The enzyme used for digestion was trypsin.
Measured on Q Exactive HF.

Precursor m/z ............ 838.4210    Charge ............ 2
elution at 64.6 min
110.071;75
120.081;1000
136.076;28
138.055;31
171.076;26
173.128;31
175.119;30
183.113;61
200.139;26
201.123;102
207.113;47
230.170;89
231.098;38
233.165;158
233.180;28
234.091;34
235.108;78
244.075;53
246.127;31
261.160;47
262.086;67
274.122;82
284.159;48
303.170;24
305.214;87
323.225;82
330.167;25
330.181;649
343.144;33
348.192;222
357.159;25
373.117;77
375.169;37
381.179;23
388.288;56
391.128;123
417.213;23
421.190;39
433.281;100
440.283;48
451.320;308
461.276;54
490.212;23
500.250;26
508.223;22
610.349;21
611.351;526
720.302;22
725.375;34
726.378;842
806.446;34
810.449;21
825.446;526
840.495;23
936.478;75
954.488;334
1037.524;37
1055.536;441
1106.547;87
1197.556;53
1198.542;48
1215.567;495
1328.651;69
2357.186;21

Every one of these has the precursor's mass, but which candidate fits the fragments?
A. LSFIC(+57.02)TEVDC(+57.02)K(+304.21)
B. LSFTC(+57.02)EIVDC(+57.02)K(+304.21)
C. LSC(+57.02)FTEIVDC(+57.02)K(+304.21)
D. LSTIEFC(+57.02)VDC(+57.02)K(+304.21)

Choice A, LSFIC(+57.02)TEVDC(+57.02)K(+304.21).

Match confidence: almost certain
Interpreted peaks:
y1 451.32
y2 611.35
y3 726.38
y4 825.45
y5 954.49
y6 1055.54
y7 1215.57
y8 1328.65
b2 201.12
b3 348.19
b4 461.28
y5-H2O 936.48
y6-H2O 1037.52
y7-H2O 1197.56
y7-NH3 1198.54
b2-H2O 183.11
b3-H2O 330.18
a2 173.13
a4 433.28
int(SF-CO) 207.11
int(TE) 231.10
int(FI-CO) 233.17
int(C(+57.02)T-CO) 234.09
int(SF) 235.11
int(C(+57.02)T-H2O) 244.08
int(IC(+57.02)-CO) 246.13
int(FI) 261.16
int(C(+57.02)T) 262.09
int(IC(+57.02)) 274.12
int(TEV) 330.17
int(IC(+57.02)T-H2O) 357.16
int(C(+57.02)TE-H2O) 373.12
int(IC(+57.02)T) 375.17
int(C(+57.02)TE) 391.13
int(FIC(+57.02)) 421.19
int(SFIC(+57.02)) 508.22
imm. F 120.08
whole tag 305.21